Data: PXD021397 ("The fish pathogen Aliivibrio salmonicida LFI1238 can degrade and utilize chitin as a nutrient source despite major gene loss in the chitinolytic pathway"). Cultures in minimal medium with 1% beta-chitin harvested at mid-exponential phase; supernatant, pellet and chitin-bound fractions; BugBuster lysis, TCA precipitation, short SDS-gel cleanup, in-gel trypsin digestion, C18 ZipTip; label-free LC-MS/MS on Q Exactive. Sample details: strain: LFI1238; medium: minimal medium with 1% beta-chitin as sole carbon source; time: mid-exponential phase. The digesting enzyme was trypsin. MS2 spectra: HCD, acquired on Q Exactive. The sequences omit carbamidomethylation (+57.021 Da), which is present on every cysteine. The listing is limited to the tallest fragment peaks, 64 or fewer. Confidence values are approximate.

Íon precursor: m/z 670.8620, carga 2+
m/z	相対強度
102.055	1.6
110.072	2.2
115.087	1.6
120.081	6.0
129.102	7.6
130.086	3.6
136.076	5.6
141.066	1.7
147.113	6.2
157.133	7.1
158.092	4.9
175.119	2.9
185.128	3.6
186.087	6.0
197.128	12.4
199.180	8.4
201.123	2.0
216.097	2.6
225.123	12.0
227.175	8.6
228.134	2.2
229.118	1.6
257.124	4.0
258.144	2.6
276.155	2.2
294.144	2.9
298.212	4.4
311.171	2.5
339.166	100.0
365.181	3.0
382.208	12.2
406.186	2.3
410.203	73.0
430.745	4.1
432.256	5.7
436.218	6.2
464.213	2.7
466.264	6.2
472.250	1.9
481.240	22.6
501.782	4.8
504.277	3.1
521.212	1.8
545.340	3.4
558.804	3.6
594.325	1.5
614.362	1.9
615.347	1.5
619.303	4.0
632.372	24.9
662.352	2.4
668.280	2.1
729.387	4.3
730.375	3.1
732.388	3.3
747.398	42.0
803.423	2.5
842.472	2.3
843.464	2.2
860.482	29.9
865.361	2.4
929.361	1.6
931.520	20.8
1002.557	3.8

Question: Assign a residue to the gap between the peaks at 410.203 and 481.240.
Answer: Difference 71.037, in line with alanine (A) (residue mass 71.037).

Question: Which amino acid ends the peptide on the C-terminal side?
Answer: K, that is, lysine.

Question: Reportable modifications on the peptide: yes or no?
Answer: Yes: cyclisation to pyroglutamate on the N-terminus.

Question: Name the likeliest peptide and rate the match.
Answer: (-17.03)-QLNAAIDSLREK
How sure: 0.99
Other possibilities: -

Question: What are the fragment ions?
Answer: b3 = 339.17, b4 = 410.20, y6 = 747.40, y7 = 860.48, y5 = 632.37, b5 = 481.24, y8 = 931.52, a2 = 197.13, a4 = 382.21, b2 = 225.12, y1-18 = 129.10, AI-28 internal = 157.13, y1 = 147.11, y8^2+ = 466.26, NA internal = 186.09, y3 = 432.26, NA-28 internal = 158.09, y9^2+ = 501.78, y6-18 = 729.39, y7^2+ = 430.75, NAA internal = 257.12, y9 = 1002.56, AI internal = 185.13, y1-17 = 130.09, y10^2+ = 558.80, y4 = 545.34, y6-17 = 730.38, b5-17 = 464.21, y2-18 = 258.14, a3 = 311.17, p-17^2+ = 662.35, y7-18 = 842.47, LN internal = 228.13, y2 = 276.16, y7-17 = 843.46, SL internal = 201.12, DSLR internal = 472.25, y5-18 = 614.36, ID internal = 229.12, Imm-E = 102.06, y11^2+ = 615.35, b6 = 594.33
Apparently also in the isolation window: LLALNM(+15.99)FDCAR [z=2] - y1 = 175.12, b2 = 227.18, b3 = 298.21, y3 = 406.19, y4 = 521.21, y5 = 668.28, y7 = 929.36